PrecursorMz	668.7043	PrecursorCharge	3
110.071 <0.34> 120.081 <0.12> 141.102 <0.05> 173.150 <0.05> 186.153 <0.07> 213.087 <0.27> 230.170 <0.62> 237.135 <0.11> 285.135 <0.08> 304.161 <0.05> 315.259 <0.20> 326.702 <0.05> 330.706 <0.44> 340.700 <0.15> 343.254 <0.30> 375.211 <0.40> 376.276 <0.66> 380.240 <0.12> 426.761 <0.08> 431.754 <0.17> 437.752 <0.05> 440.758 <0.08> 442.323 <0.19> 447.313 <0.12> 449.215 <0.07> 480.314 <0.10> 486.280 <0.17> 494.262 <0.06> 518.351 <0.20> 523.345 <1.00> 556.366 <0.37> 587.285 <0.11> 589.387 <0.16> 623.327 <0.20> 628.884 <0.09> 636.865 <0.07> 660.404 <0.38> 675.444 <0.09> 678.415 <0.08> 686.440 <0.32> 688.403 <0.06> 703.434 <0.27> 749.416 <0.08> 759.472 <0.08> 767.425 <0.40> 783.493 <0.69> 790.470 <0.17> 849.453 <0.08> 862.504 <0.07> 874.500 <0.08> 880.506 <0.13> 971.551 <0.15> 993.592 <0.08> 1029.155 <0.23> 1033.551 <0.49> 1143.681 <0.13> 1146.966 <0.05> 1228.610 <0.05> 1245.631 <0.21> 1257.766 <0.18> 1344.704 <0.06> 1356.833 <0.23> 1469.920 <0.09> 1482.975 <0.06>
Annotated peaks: 376.276 y1+, 523.345 y2+, 660.404 y3+, 330.706 y3++, 759.472 y4+, 380.240 y4++, 874.500 y5+, 437.752 y5++, 971.551 y6+, 486.280 y6++, 343.254 b1+, 442.323 b2+, 556.366 b3+, 703.434 b4+, 790.470 b5+, 1033.551 b7+, 1245.631 b9+, 1344.704 b10+, 1228.610 b9-NH3+, 315.259 a1+, 675.444 a4+, 213.087 int. DP, 237.135 int. VH, 285.135 int. HF, 449.215 int. PDVH, 110.071 immonium H, 120.081 immonium F, 230.170 cleaved tag
Candidate: [TMT6plex]-IVNFSQDPDVHFK[TMT6plex] - firm, 99%
Modified residues: a TMT 6/10/11-plex tag on the N-terminus and a TMT 6/10/11-plex tag on K13; Chemical formula: C87[13C]8H144N20[15N]2O25; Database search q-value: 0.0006; Protein's organism: Canis lupus; Neutral mass: 2003.091 Da; Residues the ladder does not order: Q6-D7

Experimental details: The biological source of the sample is Canis lupus familiaris. The sample: strain: MDCK-II. Cleaved with trypsin. Data acquired on Orbitrap Fusion Lumos.